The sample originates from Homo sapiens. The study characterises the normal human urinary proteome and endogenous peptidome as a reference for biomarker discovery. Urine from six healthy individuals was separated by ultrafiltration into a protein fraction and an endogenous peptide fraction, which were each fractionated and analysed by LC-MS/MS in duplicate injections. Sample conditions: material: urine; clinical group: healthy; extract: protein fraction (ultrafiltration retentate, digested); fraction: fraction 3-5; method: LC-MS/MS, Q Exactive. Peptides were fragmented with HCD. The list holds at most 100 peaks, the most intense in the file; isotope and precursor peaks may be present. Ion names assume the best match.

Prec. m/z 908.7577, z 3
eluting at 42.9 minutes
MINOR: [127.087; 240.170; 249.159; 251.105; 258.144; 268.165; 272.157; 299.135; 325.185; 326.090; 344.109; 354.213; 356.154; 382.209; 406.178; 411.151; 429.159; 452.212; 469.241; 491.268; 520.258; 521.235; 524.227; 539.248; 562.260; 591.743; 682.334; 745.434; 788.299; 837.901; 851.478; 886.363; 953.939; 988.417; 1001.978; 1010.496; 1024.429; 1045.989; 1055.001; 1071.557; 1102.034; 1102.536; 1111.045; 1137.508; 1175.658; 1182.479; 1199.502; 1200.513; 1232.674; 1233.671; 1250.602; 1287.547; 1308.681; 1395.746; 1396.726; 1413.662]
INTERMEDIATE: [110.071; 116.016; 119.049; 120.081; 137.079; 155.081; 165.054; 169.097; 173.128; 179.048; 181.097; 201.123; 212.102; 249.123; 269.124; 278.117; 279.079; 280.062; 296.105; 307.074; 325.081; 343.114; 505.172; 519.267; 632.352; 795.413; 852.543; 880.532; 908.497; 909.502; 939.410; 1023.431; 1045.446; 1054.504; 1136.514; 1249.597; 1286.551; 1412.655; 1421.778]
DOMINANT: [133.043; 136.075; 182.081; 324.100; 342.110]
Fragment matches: 182.08: y1 | 342.11: y2 | 505.17: y3 | 886.36: y7 | 1023.43: y8 | 1136.51: y9 | 1249.60: y10 | 1412.66: y11 | 201.12: b2 | 258.14: b3 | 469.24: b5 | 988.42: b10 | 1045.45: b11 | 1199.50: b13 | 324.10: y2-H2O | 452.21: b5-NH3 | 539.25: b6-NH3 | 1182.48: b13-NH3 | 1102.03: b22-NH3^2+ | 173.13: a2 | 212.10: int GPG | 268.17: int LGP | 269.12: int GPN | 299.14: int PNS | 325.19: int PNL | 356.15: int GPNS | 382.21: int LGPN | 110.07: H immonium | 133.04: C(cam) immonium | 136.08: Y immonium | 137.08: Y immonium isotope | 343.11: y2 isotope | 1024.43: y8 isotope | 1102.54: b22-NH3^2+ isotope | 1137.51: y9 isotope | 1200.51: b13 isotope | 1250.60: y10 isotope | 1413.66: y11 isotope
Best candidate: SLGPNSC[Carbamidomethyl]SANGPGLYLIHGPNLYC[Carbamidomethyl]Y
Match confidence: 0.99
Chemical formula: C120H178N32O37S2
Monoisotopic mass: 2723.2472 Da
Backbone bonds with an ion: 14 of 24
Organism: Homo sapiens
Observed mass: 2723.251 Da
Stretches of unproven order: S1-L2, P4-N5, S6-N10, P12-G13, G19-L22